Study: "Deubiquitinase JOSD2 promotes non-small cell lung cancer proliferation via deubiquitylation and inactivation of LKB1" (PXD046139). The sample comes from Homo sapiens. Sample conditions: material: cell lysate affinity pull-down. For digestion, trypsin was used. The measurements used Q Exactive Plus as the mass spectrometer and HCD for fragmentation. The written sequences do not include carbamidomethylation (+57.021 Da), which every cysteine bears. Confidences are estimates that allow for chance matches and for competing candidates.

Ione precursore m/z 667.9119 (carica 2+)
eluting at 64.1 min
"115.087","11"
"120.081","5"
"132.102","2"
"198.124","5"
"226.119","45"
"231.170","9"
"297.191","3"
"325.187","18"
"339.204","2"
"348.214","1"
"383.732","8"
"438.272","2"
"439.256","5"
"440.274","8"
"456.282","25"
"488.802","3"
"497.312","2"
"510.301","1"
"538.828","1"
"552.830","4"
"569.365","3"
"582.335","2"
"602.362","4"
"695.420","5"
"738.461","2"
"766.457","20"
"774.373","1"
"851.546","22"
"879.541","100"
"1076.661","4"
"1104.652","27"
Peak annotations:
132.102: y1 +L
231.170: y2 +V
456.282: y4 +PQ
569.365: y5 +L
582.335: b5
695.420: b6 +L
348.214: b6 2+
766.457: b7 +A
383.732: b7 2+
879.541: b8 +L
440.274: b8 2+
488.802: b9 2+ +P
1104.652: b10 +Q
552.830: b10 2+
602.362: b11 2+ +V
438.272: y4-H2O
439.256: y4-NH3
339.204: b6-H2O 2+
738.461: a7
851.546: a8
1076.661: a10
198.124: int. PQ-CO
226.119: int. PQ
325.187: int. PQV
Best hit: RPLSQLALPQVL
Certainty: confident
Modified residues: none; Molecular formula: C61H107N17O16; Mass error: +0.8 ppm; Backbone bonds with an ion: 7 of 11; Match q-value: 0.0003; Protein match: Josephin-2 (JOSD2, Q8TAC2); Location: 91-102; Species: Homo sapiens; Precursor neutral mass: 1333.809 Da